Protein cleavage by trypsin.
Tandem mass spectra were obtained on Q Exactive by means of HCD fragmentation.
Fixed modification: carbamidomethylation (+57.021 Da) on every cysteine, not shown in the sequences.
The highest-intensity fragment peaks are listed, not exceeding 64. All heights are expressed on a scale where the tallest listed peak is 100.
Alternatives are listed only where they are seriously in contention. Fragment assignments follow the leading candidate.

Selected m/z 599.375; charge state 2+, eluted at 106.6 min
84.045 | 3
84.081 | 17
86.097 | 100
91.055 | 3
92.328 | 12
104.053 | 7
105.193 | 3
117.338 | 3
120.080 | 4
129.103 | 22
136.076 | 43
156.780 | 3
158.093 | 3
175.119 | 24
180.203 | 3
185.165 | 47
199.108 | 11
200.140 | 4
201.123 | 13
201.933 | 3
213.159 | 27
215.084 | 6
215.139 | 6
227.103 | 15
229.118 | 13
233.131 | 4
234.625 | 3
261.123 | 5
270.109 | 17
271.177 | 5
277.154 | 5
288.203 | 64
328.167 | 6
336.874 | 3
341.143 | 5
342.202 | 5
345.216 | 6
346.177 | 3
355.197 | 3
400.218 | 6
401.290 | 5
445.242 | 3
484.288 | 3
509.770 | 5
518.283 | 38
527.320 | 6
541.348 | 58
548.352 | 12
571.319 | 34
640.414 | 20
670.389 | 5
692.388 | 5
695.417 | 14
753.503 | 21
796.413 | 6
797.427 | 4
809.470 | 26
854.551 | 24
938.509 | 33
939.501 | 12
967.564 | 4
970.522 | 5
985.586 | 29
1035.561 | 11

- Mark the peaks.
  m/z 86.097: immonium L/I
m/z 288.203: y2
m/z 541.348: y5
m/z 185.165: a2
m/z 985.586: y9
m/z 213.159: b2
m/z 854.551: y8
m/z 175.119: y1
m/z 753.503: y7
m/z 640.414: y6
m/z 104.053: immonium M
m/z 215.139: int(TL)
m/z 271.177: y5(2+)
m/z 967.564: y9-H2O
m/z 484.288: y9-H2O(2+)
m/z 158.093: y1-NH3
m/z 445.242: b4

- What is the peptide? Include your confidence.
  LVMTLVPVGLR
Assignment confidence: 99%